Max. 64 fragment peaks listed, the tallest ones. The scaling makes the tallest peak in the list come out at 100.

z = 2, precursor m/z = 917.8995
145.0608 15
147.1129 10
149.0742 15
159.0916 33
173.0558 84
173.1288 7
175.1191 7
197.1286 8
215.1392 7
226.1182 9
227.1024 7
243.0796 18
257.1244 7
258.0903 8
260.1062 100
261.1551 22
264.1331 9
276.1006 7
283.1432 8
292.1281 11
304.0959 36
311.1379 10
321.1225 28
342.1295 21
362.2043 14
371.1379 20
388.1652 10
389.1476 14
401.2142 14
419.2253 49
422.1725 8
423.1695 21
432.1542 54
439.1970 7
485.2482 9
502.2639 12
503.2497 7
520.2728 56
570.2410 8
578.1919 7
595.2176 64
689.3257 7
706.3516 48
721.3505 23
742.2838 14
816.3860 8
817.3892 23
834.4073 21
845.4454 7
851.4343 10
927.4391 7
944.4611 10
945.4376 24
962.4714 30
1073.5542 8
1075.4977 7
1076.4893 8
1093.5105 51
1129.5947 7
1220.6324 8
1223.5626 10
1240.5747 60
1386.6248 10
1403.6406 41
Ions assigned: y1 +K 147.11 | y2 +N 261.16 | y3 +T 362.20 | y4 +G 419.23 | y5 +T 520.27 | y6 +W 706.35 | y7 +Q 834.41 | y8 +Q 962.47 | y9 +M 1093.51 | y10 +F 1240.57 | y11 +Y 1403.64 | b1 +[Carbamyl]-E 173.06 | b2 +M 304.10 | b3 +Q 432.15 | b4 +Y 595.22 | b5 +F 742.28 | y4-H2O 401.21 | y5-H2O 502.26 | y5-NH3 503.25 | y6-NH3 689.33 | y7-NH3 817.39 | y8-H2O 944.46 | y8-NH3 945.44 | y9-H2O 1075.50 | y9-NH3 1076.49 | y11-NH3 1386.62 | b4-NH3 578.19 | a1 145.06 | a2 276.10 | int(QQ) 257.12 | int(MQ) 260.11 | int(QY-CO) 264.13 | int(YF-CO) 283.14 | int(QY) 292.13 | int(YF) 311.14 | int(MQQ) 388.17 | int(MQY) 423.17 | int(QYF) 439.20 | int(MQYF) 570.24 | imm W 159.09
Putative peptide: [Carbamyl]-EMQYFMQQWTGTNK (90%)
Mods: carbamylation on the N-terminus
Elemental formula: C80H115N21O25S2
Calculated mass: 1833.7814 Da
Error: +1.6 ppm
Explained intensity: 79%
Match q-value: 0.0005

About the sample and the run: This one is from Rattus norvegicus. Recorded for this sample: material: beta cell line (insulinoma cells); extract: anti-FLAG co-immunoprecipitate, on-bead tryptic digest. Proteolysis: trypsin. The measurements used Q Exactive as the mass spectrometer and HCD for fragmentation.